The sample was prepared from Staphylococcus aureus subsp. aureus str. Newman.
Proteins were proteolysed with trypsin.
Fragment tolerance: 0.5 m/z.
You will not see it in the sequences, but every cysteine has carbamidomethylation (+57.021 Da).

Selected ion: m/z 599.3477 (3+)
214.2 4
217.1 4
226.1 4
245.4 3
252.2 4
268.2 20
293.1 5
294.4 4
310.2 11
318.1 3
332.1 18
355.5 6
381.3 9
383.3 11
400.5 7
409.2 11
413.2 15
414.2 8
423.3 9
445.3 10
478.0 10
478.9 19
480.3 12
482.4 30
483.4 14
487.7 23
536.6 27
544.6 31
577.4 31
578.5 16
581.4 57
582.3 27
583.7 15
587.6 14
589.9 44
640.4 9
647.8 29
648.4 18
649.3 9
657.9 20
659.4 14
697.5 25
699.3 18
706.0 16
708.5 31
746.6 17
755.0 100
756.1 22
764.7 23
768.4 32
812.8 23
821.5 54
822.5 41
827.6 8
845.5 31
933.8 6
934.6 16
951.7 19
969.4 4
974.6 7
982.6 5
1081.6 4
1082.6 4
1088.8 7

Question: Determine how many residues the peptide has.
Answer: 15 residues in total.

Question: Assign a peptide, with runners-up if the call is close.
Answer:
- SIR[Label:13C(6)15N(4)]YESVENLLTLIK[Label:13C(6)15N(2)] | 99%

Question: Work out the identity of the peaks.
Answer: 268.2 -> y2+ | 381.3 -> y3+ | 423.3 -> b7++ | 478.9 -> b8-H2O++ | 482.4 -> y4+ | 487.7 -> b8++ | 544.6 -> b9++ | 577.4 -> y5-H2O+ | 657.9 -> b11++ | 659.4 -> b5+ | 708.5 -> y6+ | 821.5 -> b14++ | 845.5 -> b7+ | 934.6 -> y8-NH3+ | 951.7 -> y8+ | 974.6 -> b8+

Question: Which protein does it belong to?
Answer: Glutamyl-tRNA(Gln) amidotransferase subunit A (gatA, A6QIC8), residues 2 to 16.